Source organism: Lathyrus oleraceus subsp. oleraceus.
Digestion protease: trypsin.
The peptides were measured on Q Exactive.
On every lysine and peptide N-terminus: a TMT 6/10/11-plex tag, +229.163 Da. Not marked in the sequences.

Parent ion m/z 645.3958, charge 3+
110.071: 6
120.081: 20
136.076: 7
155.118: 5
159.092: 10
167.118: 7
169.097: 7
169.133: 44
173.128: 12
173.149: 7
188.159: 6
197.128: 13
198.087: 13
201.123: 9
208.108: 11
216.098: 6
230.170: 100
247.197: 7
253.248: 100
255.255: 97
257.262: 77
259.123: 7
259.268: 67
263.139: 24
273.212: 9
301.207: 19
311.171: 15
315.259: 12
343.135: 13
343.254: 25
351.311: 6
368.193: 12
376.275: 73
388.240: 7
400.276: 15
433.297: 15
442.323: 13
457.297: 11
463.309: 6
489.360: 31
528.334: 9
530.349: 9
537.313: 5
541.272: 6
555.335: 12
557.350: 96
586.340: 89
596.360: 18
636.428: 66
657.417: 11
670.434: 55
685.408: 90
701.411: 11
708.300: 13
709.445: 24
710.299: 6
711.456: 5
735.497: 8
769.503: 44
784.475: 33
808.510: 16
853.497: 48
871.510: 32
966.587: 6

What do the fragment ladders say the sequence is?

The 3+ precursor ion, m/z 645.3958, has neutral mass 1933.166 Da.

y series read C-terminus first; origin at water plus a proton (19.018):
y1 376.275: +357.257 = K(+229.16)
y2 489.360: +113.085 = L/I
y3 636.428: +147.068 = F
y4 735.497: +99.069 = V
Gap between the last y ion and the whole peptide (MH+): 1198.68 = a gap that this step does not resolve

Here is the b series, read from the N-terminus and starting from a proton (1.007):
b1 301.207: +300.200 = A with the terminal +229.16
b2 400.276: +99.069 = V
b3 457.297: +57.021 = G
b4 586.340: +129.043 = E
b5 685.408: +99.068 = V
b6 784.475: +99.067 = V
b7 871.510: +87.035 = S

From b 871.510, y 735.497 and the neutral mass: 328.17 = a gap that this step does not resolve

So far the sequence reads AVGEVVS[328.17 Da]VFLK, with masses in place of the unread parts. L stands for leucine or isoleucine, which have the same mass.

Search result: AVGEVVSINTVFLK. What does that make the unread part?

INT accounts for the 328.17 gap (calc. 328.175).
The whole peptide comes to 1933.165 Da, against 1933.166 measured.

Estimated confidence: 99%
Explained peaks: 230.170 intact tag | 685.408 b5 | 586.340 b4 | 376.275 y1 | 636.428 y3 | 853.497 b7-H2O | 784.475 b6 | 871.510 b7 | 489.360 y2 | 120.081 imm(F) | 301.207 b1 | 400.276 b2 | 657.417 a5 | 457.297 b3 | 273.212 a1 | 735.497 y4 | 966.587 b8-H2O